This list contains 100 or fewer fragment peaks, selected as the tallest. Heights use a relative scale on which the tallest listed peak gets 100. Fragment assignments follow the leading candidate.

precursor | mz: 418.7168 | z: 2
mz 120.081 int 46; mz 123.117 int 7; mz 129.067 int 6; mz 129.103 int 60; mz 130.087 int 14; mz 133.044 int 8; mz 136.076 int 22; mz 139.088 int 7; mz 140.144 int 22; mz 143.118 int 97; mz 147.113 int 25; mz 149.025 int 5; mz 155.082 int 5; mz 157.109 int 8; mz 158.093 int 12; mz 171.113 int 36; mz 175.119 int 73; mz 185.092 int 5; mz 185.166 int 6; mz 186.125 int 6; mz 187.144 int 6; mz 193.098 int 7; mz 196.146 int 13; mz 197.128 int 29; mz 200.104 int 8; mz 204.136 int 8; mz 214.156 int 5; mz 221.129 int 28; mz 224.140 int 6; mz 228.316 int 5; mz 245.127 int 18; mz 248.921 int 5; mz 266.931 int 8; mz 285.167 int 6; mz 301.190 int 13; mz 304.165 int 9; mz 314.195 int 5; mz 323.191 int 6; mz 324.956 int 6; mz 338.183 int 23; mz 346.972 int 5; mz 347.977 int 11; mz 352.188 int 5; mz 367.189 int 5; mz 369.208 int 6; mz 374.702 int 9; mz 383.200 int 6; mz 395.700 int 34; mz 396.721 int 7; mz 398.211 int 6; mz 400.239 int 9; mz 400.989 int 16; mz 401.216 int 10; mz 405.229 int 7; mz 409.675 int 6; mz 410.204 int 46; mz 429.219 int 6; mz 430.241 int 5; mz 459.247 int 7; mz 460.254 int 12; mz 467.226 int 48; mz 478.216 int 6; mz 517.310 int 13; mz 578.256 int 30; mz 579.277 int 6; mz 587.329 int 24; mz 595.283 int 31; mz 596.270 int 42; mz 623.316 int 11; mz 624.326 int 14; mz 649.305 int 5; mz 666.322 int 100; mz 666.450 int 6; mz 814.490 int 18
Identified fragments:
* 175.119 = y1 +R
* 338.183 = y2 +Y
* 467.226 = y3 +E
* 595.283 = y4 +Q
* 666.322 = y5 +A
* 171.113 = b2 +GL
* 157.109 = y1-H2O
* 158.093 = y1-NH3
* 578.256 = y4-NH3
* 224.140 = b3-H2O
* 143.118 = a2
* 214.156 = a3
* 410.204 = precursor-NH3 2+
* 200.104 = int AQ
* 136.076 = imm(Y)
Best candidate: GLAQEYR (prob. 95%)
Modified residues: none
Chemical formula: C36H57N11O12
Calculated monoisotopic mass: 835.4188 Da
Precursor mass error: +0.3 ppm
Share of listed intensity explained: 43%
Bonds covered: 5 of 6
Neutral mass: 835.419 Da

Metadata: Protease: trypsin. Instrument: LTQ Orbitrap Elite, HCD.